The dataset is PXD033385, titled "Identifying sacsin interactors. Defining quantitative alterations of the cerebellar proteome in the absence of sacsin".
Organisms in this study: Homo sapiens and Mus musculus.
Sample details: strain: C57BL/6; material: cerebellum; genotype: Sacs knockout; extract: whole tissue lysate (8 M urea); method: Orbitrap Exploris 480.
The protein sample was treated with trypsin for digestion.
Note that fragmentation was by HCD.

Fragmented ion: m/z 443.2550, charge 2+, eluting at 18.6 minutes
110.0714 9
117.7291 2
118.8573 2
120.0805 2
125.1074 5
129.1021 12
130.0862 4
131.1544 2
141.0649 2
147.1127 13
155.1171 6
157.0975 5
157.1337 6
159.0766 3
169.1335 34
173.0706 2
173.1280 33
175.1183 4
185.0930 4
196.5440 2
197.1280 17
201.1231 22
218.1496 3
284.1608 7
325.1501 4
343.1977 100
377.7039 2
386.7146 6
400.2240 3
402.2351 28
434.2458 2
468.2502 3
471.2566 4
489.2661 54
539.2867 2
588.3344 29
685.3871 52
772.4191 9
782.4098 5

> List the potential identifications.
LSPVSPSAK
Match confidence: 0.99
Other candidates: none in contention

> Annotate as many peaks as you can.
m/z 343.1977: y7 2+
m/z 489.2661: y5
m/z 685.3871: y7
m/z 169.1335: int. PV-CO
m/z 173.1280: a2
m/z 588.3344: y6
m/z 402.2351: y4
m/z 201.1231: b2
m/z 197.1280: int. PV
m/z 147.1127: y1
m/z 129.1021: y1-H2O
m/z 772.4191: y8
m/z 284.1608: int. SPV
m/z 386.7146: y8 2+
m/z 157.0975: int. SP-CO
m/z 185.0930: int. SP
m/z 130.0862: y1-NH3
m/z 471.2566: y5-H2O
m/z 159.0766: int. SA
m/z 218.1496: y2
m/z 434.2458: precursor-H2O 2+
m/z 141.0649: int. SA-H2O
m/z 377.7039: y8-H2O 2+